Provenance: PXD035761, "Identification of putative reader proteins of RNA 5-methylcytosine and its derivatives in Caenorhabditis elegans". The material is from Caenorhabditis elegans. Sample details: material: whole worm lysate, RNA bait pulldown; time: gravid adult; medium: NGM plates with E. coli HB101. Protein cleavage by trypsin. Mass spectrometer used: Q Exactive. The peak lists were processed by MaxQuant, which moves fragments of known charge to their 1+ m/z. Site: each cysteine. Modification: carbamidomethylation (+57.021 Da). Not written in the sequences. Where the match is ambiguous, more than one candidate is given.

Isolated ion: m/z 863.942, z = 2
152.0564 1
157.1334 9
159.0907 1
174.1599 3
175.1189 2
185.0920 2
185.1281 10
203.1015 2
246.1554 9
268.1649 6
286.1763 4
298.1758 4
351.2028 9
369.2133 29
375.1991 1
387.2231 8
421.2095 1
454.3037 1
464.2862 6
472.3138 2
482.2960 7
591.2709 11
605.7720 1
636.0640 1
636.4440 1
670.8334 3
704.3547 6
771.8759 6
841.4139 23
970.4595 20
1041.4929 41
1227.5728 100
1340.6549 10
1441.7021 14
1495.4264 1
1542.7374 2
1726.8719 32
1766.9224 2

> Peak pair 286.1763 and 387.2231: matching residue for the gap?
For a gap of 101.0468, the match is threonine (T), with residue mass 101.0477.

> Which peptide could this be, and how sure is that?
1. ALTTIWAEHLSEEAR 99%

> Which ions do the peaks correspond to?
175.1189 (y1 +R) | 246.1554 (y2 +A) | 375.1991 (y3 +E) | 591.2709 (y5 +SE) | 704.3547 (y6 +L) | 841.4139 (y7 +H) | 421.2095 (y7(2+)) | 970.4595 (y8 +E) | 1041.4929 (y9 +A) | 1227.5728 (y10 +W) | 1340.6549 (y11 +I) | 670.8334 (y11(2+)) | 1441.7021 (y12 +T) | 1542.7374 (y13 +T) | 771.8759 (y13(2+)) | 185.1281 (b2 +AL) | 286.1763 (b3 +T) | 387.2231 (b4 +T) | 605.7720 (y10-NH3(2+)) | 268.1649 (b3-H2O) | 369.2133 (b4-H2O) | 482.2960 (b5-H2O) | 157.1334 (a2) | 1726.8719 (precursor) | 185.0920 (internal TT-H2O) | 203.1015 (internal TT) | 159.0907 (imm. W)

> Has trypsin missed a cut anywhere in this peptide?
It has none.

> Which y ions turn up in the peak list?
y1, y2, y3, y5, y6, y7, y8, y9, y10, y11, y12 and y13.

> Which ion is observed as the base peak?
mz=1227.5728; ion=y10; description=the last 10 residues (WAEHLSEEAR), charge 1+

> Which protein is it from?
Large ribosomal subunit protein uL3 (rpl-3, P50880), residues 101 to 115.